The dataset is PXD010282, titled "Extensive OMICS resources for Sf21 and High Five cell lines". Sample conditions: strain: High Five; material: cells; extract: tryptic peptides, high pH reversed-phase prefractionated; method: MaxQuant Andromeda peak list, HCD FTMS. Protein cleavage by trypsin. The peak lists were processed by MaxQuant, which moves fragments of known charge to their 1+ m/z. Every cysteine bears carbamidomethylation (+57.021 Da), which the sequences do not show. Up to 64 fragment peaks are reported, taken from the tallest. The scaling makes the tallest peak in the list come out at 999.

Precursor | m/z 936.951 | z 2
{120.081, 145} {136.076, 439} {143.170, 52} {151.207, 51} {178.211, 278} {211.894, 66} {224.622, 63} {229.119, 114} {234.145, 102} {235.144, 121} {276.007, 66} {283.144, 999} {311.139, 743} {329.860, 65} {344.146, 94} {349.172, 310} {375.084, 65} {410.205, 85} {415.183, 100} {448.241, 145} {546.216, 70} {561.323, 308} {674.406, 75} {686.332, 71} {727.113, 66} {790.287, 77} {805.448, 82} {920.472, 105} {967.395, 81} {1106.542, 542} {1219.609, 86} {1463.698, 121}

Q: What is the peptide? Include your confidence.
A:
  FYVEDLGEDMLLVDSK, 0.99

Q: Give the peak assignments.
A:
m/z 120.081: imm F
m/z 136.076: imm Y
m/z 229.119: internal VE
m/z 234.145: y2
m/z 283.144: a2
m/z 311.139: b2
m/z 344.146: internal VED
m/z 349.172: y3
m/z 410.205: b3
m/z 415.183: internal EDLG
m/z 448.241: y4
m/z 561.323: y5
m/z 674.406: y6
m/z 805.448: y7
m/z 920.472: y8
m/z 1106.542: y10
m/z 1219.609: y11
m/z 1463.698: y13